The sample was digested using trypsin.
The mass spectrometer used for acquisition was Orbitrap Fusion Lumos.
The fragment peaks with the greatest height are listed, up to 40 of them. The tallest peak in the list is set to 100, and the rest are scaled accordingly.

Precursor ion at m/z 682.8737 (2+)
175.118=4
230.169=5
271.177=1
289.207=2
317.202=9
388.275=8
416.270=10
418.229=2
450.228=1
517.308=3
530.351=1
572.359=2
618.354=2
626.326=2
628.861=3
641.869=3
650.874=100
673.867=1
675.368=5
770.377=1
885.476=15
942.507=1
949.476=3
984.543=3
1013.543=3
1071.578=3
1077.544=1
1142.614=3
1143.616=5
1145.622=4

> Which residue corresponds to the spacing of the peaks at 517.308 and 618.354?
The interval measures 101.046 and matches threonine (T), residue mass 101.048.

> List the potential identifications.
(tmt)-SVPSM(ox)TSAALR - 99%

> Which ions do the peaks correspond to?
175.118: y1, 230.169: whole tag, 271.177: y2-NH3, 289.207: a1, 317.202: b1, 388.275: a2, 416.270: b2, 517.308: y5, 618.354: y6, 650.874: p-CH4SO++, 673.867: p-H2O++, 885.476: y9-CH4SO, 942.507: b8-CH4SO, 949.476: y9, 984.543: y10-CH4SO, 1013.543: b9-CH4SO, 1077.544: b9